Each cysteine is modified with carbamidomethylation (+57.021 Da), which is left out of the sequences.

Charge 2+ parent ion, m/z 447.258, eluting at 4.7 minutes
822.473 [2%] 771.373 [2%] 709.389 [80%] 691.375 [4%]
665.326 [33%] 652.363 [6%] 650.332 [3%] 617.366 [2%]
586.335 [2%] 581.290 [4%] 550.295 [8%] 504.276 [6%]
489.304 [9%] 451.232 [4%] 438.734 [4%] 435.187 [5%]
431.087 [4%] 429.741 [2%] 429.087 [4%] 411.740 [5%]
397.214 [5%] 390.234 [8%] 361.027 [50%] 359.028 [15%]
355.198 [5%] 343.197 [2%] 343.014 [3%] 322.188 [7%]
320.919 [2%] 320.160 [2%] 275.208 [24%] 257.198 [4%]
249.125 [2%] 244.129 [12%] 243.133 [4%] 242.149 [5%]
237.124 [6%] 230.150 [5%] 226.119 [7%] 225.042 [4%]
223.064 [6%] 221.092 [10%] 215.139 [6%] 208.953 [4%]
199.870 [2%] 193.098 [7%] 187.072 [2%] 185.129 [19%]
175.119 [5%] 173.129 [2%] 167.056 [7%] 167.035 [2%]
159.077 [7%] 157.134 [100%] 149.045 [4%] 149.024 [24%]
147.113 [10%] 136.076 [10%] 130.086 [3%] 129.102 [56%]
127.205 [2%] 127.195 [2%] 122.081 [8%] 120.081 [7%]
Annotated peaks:
mz,ion
147.113,y1 +K
275.208,y2 +K
390.234,y3 +D
489.304,y4 +V
652.363,y5 +Y
709.389,y6 +G
355.198,y6++
822.473,y7 +I
411.740,y7++
185.129,b2 +AI
242.149,b3 +G
129.102,y1-H2O
130.086,y1-NH3
257.198,y2-H2O
691.375,y6-H2O
157.134,a2
193.098,internal GY-CO
221.092,internal GY
244.129,internal DK
320.160,internal GYV
343.197,internal VDK
435.187,internal GYVD
136.076,imm(Y)
Candidates, best first:
#1 AIGYVDKK (0.99)
Molecular formula: C41H68N10O12; Monoisotopic mass: 892.5018 Da; Intensity explained: 59%; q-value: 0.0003; Stretches of unproven order: none

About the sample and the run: Digest: trypsin. The fragments were produced by HCD.